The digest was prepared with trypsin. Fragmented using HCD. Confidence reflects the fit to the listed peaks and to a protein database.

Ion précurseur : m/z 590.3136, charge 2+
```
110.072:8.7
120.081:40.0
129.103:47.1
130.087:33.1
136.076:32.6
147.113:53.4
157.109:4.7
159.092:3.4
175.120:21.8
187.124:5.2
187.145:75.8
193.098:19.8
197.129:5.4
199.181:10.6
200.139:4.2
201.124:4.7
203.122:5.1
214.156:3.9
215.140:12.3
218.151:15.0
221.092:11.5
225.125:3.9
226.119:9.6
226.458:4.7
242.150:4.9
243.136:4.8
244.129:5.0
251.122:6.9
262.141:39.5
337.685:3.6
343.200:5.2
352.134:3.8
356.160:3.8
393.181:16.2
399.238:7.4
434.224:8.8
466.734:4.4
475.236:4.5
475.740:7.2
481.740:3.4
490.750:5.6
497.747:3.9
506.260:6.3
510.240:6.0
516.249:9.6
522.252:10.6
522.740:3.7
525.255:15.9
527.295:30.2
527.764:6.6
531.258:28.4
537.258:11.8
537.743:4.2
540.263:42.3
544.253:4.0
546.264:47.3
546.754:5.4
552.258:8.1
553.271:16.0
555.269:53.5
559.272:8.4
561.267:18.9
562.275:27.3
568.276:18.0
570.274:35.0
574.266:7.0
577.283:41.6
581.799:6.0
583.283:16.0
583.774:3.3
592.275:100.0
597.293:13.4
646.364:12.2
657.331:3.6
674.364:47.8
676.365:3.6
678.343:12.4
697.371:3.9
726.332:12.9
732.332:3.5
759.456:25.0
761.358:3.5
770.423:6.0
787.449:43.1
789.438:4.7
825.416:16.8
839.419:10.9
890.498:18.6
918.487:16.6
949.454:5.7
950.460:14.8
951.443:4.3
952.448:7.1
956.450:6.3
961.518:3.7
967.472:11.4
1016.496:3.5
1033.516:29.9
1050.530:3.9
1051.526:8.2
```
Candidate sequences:
#1 RLEQFLMDK [99%]
Modifications: none; Formula: C52H86N14O15S; Mass error: +0.7 ppm; Intensity explained: 32%; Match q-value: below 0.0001; Precursor neutral mass: 1178.613 Da
Peak assignments:
147.113  y(1)
262.141  y(2)
393.181  y(3)
399.238  b(3)
527.295  b(4)
674.364  b(5)
337.685  b(5)²⁺
787.449  b(6)
918.487  b(7)
1033.516  b(8)
129.103  y(1)-H2O
130.087  y(1)-NH3
244.129  y(2)-H2O
657.331  b(5)-NH3
770.423  b(6)-NH3
1016.496  b(8)-NH3
646.364  a(5)
759.456  a(6)
890.498  a(7)
581.799  precursor-NH3²⁺
120.081  imm(F)
Probable second peptide in the scan: TIQLEYTDAK, charge 2, m/z 591.31; its peaks: b(2) 215.140, y(2) 218.151, b(3) 343.200, y(4) 434.224, y(5) 597.293, y(6) 726.332, y(7) 839.419, y(8) 967.472